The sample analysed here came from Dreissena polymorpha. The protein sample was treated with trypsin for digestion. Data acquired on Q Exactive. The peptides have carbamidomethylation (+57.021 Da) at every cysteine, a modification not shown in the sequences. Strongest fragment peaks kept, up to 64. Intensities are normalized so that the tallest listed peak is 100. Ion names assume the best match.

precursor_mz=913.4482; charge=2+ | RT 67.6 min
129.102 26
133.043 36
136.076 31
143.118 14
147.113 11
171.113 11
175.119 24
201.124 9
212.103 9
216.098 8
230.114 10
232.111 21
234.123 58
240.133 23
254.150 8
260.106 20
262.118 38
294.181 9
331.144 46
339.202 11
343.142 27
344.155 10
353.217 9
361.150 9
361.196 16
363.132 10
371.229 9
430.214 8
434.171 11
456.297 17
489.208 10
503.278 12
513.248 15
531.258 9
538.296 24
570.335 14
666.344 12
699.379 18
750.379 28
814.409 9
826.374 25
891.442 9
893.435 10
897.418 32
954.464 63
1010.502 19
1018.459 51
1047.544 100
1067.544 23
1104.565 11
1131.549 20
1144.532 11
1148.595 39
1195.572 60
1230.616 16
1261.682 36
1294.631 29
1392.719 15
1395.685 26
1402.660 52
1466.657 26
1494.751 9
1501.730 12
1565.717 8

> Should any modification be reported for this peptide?
Reportable modification: yes; oxidation on M3.

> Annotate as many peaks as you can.
y1+ +R: 175.119
y4+ +YTV: 538.296
y6+ +PD: 750.379
y9+ +PSI: 1047.544
y10+ +T: 1148.595
y11+ +L: 1261.682
y12+ +M: 1392.719
b2+ +TN: 216.098
b3+ +M[Oxidation]: 363.132
b4+ +A: 434.171
Y immonium: 136.076

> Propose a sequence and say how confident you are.
TNM[Oxidation]AMLTPSIPDYTVR
Confidence: 0.98
Probable co-eluting peptide: AVCVTVGQLACYDQIK (2+, m/z 912.95): y1+ 147.113, b2+ 171.113, b3+ 331.144, b4+ 430.214, b5+ 531.258, y5+ 666.344, y6+ 826.374, y7+ 897.418, y8+ 1010.502, y10+ 1195.572, b14+ 1565.717